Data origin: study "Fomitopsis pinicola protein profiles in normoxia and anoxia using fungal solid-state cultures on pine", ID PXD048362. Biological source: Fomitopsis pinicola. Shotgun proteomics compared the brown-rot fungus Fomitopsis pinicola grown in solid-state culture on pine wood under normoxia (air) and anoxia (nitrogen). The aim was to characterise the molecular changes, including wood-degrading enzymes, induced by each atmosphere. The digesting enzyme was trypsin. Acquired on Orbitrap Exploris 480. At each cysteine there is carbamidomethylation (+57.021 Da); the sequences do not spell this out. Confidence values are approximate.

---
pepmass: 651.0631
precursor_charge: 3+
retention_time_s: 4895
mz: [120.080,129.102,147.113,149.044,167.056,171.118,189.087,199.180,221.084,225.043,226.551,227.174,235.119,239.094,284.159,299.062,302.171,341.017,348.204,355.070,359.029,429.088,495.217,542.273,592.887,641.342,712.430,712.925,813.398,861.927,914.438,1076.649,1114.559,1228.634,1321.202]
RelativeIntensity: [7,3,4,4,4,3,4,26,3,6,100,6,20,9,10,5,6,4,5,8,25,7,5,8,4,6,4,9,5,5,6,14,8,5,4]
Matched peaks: {"147.113": "y1", "1076.649": "y9", "712.430": "y12 2+", "189.087": "b2", "302.171": "b3", "129.102": "y1-H2O", "284.159": "b3-H2O"}
Top hit: STLLLPHIPHILELVQK (good, 90%)
Modified residues: none | Mass error: +0.4 ppm | Backbone bonds with an ion: 5 of 16 | Protein: Importin-95 (FOMPIDRAFT_1025098, S8F6Q1) | Residues: 776-792 | Residues the ladder does not order: S1-T2, P6-I8, P9-Q16